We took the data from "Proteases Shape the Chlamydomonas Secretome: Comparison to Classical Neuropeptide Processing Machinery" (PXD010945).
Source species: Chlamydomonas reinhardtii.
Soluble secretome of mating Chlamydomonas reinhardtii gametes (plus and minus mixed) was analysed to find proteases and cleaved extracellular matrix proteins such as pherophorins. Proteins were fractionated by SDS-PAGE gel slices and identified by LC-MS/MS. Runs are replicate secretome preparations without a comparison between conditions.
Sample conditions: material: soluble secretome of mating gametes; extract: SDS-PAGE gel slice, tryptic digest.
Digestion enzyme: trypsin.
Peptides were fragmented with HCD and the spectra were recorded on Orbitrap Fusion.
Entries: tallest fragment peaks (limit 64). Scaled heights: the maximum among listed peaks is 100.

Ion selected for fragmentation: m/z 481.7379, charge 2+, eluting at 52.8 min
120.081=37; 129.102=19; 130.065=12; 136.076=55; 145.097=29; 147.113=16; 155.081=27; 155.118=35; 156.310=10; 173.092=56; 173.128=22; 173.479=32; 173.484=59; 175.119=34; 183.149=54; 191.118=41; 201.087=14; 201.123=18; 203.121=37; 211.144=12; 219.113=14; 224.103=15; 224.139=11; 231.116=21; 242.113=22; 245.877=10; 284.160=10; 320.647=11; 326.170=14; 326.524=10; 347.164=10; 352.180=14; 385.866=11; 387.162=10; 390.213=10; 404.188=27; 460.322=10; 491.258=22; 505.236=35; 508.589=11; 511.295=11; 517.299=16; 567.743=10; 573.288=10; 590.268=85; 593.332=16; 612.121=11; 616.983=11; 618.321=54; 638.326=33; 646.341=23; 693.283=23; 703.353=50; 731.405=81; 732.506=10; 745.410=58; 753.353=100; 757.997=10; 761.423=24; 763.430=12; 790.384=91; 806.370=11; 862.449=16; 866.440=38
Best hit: ATSLWNDR [0.99]
Mods: none | Molecular formula: C41H63N13O14 | Precursor error: -0.5 ppm | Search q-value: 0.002 | Organism: Chlamydomonas reinhardtii | Precursor neutral mass: 961.461 Da | Order not shown by the fragments: A1-T2, N6-D7
Matched peaks: 145.097 = a2; 155.081 = b2-H2O; 173.092 = b2; 175.119 = y1; 242.113 = b3-H2O; 352.180 = y5++; 387.162 = y3-NH3; 404.188 = y3; 590.268 = y4; 703.353 = y5; 790.384 = y6